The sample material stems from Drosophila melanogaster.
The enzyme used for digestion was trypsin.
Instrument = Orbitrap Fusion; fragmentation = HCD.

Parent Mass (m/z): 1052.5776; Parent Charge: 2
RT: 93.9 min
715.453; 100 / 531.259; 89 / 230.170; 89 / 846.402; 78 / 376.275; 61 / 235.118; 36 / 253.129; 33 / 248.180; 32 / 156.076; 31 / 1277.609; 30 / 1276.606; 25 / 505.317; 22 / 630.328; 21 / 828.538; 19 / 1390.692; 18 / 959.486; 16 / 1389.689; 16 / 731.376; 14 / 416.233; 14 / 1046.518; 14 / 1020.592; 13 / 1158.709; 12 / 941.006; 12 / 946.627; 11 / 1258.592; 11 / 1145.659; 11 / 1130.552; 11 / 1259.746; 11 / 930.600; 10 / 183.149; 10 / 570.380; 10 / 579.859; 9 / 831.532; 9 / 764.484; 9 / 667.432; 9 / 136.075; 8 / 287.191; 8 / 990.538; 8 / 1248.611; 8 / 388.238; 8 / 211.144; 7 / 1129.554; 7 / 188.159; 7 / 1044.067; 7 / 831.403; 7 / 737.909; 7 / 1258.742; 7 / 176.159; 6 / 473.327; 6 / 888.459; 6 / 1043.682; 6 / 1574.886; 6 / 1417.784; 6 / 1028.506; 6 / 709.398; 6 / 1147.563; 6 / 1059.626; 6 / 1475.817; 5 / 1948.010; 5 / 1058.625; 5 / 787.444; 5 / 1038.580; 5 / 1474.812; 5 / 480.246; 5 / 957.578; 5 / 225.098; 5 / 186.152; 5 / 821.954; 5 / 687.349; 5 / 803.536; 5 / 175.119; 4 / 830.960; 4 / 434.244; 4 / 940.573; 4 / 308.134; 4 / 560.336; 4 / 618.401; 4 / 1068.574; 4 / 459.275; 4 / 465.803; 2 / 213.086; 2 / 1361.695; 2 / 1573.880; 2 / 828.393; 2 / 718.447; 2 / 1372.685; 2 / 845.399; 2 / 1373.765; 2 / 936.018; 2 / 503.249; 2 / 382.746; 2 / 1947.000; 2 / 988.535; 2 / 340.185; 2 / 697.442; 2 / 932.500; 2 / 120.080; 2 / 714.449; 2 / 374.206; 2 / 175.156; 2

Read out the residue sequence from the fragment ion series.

The precursor at m/z 1052.5776, charge 2+, has a neutral mass of 2103.141 Da.

y series, reading in from the C-terminus, initial value water plus a proton (19.018):
y1 376.275: +357.257 = K(+229.16)
y2 505.317: +129.042 = E
y3 618.401: +113.084 = L/I
y4 715.453: +97.052 = P
y5 828.538: +113.085 = L/I
y6 957.578: +129.040 = E
y7 1058.625: +101.047 = T
y8 1145.659: +87.034 = S
y9 1258.742: +113.083 = L/I
y10 1373.765: +115.023 = D
y11 1474.812: +101.047 = T
y12 1573.880: +99.068 = V
Last y -> MH+ (whole peptide): 530.27 = a mass that would fit D + W, after taking off the terminal +229.16

For the b series, read from the N-terminus and start from a proton (1.007):
b1 287.191: +286.184 = G with the terminal +229.16
b2 416.233: +129.042 = E
b3 531.259: +115.026 = D
b4 630.328: +99.069 = V
b5 731.376: +101.048 = T
b6 846.402: +115.026 = D
b7 959.486: +113.084 = L/I
b8 1046.518: +87.032 = S
b9 1147.563: +101.045 = T
b10 1276.606: +129.043 = E
b11 1389.689: +113.083 = L/I

[TMT6plex]-GEDVTDLSTELPLEK[TMT6plex] matches; calculated mass 2103.135 Da. Telling L from I takes more than these masses.

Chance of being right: 99%
Fragment matches: [(183.149, "int LP-CO"), (211.144, "int LP"), (230.170, "tag ion"), (287.191, "b1"), (340.185, "int ELP"), (376.275, "y1"), (388.238, "a2"), (416.233, "b2"), (505.317, "y2"), (531.259, "b3"), (618.401, "y3"), (630.328, "b4"), (697.442, "y4-H2O"), (715.453, "y4"), (731.376, "b5"), (737.909, "y11^2+"), (787.444, "y12^2+"), (828.393, "b6-H2O"), (828.538, "y5"), (846.402, "b6"), (957.578, "y6"), (959.486, "b7"), (1028.506, "b8-H2O"), (1044.067, "p-NH3^2+"), (1046.518, "b8"), (1058.625, "y7"), (1059.626, "y7 iso1"), (1129.554, "b9-H2O"), (1145.659, "y8"), (1147.563, "b9"), (1248.611, "a10"), (1258.592, "b10-H2O"), (1258.742, "y9"), (1276.606, "b10"), (1277.609, "b10 iso1"), (1361.695, "a11"), (1373.765, "y10"), (1389.689, "b11"), (1390.692, "b11 iso1"), (1474.812, "y11"), (1475.817, "y11 iso1"), (1573.880, "y12")]